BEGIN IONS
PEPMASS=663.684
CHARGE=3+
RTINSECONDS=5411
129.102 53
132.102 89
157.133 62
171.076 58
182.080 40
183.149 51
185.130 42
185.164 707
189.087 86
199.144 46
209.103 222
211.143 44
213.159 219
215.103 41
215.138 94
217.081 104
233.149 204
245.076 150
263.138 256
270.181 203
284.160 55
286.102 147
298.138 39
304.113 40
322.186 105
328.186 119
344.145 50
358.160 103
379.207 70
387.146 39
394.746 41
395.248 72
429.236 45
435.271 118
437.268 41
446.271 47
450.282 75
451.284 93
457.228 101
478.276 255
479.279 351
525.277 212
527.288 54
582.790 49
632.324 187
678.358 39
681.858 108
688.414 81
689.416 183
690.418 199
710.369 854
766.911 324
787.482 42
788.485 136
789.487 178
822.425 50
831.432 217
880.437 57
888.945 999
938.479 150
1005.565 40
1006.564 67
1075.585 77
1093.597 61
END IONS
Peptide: LVDELGVVDRSQAGDRIF (confident, 99%)
Modified residues: none; Monoisotopic mass: 1988.0327 Da; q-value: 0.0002; Protein's organism: Homo sapiens; Measured neutral mass: 1988.030 Da; Residues whose order the peaks leave open: R10-Q12, A13-D15, R16-F18
Ions assigned:
185.164,a2
199.144,int(VV)
213.159,b2
215.103,int(VD)
217.081,int(DE-CO)
245.076,int(DE)
270.181,int(LGV)
328.186,b3
344.145,int(VDE)
358.160,int(DEL)
429.236,a4
435.271,y3
457.228,b4
525.277,y9++
582.790,y10++
632.324,y11++
678.358,y6
681.858,y12++
710.369,y13++
766.911,y14++
822.425,y15-H2O++
831.432,y15++
880.437,y16-NH3++
888.945,y16++
938.479,y17++

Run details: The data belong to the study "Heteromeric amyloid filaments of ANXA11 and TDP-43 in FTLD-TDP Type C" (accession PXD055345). organism=Homo sapiens. Conditions of this sample: material: prefrontal cortex, sarkosyl-insoluble filament extract; clinical group: FTLD-TDP type C; extract: sarkosyl-insoluble, chymotrypsin digest; fraction: 4. Digestion was done with chymotrypsin. Instrument: Q Exactive Plus (fragmentation by HCD).